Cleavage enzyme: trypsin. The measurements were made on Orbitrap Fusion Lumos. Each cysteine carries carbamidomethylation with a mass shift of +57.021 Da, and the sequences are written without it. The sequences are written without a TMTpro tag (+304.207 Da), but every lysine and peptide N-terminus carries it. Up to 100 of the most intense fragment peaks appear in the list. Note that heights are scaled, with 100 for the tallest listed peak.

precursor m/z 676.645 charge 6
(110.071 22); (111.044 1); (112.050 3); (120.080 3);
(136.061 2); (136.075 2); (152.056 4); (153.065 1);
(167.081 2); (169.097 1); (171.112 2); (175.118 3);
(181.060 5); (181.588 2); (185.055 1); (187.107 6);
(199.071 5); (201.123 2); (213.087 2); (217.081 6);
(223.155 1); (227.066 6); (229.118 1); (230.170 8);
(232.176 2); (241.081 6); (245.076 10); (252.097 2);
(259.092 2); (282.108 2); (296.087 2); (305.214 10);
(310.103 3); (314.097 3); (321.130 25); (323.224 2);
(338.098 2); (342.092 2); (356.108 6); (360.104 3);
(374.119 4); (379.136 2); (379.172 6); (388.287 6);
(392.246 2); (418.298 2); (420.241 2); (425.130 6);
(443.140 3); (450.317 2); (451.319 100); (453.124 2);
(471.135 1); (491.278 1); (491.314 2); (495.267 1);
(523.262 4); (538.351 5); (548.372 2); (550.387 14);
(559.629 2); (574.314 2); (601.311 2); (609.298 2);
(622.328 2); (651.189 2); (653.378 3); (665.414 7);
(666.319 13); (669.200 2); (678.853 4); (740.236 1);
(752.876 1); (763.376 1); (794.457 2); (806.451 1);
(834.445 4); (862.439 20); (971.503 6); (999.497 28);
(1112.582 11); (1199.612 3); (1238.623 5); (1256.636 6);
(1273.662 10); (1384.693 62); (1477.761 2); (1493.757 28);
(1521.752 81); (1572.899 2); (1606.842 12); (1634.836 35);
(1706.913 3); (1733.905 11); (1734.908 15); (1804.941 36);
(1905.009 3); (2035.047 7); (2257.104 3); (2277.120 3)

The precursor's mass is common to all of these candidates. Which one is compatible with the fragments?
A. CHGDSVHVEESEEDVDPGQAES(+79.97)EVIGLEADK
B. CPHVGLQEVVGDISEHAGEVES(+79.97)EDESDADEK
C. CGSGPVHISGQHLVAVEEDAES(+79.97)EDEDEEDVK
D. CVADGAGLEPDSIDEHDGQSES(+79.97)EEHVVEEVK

Pick C, CGSGPVHISGQHLVAVEEDAES(+79.97)EDEDEEDVK.

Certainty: 99%
Matched peaks:
immonium H 110.071
int. VA 171.112
int. IS 201.123
int. ED-CO 217.081
int. ED-H2O 227.066
int. VE 229.118
int. EE-H2O 241.081
int. ED 245.076
int. EE 259.092
cleaved tag 305.214
int. DED-H2O 342.092
int. EED-H2O 356.108
int. DED 360.104
int. EED 374.119
y1 451.319
y2 550.387
b3 609.298
y3 665.414
b4 666.319
b5 763.376
y4 794.457
a6 834.445
b6 862.439
a7 971.503
b7 999.497
b8 1112.582
b9 1199.612
b10-H2O 1238.623
b10 1256.636
b11 1384.693
a12 1493.757
b12 1521.752
a13 1606.842
b13 1634.836
b14 1733.905
b14 iso1 1734.908
b15 1804.941
b19 2277.120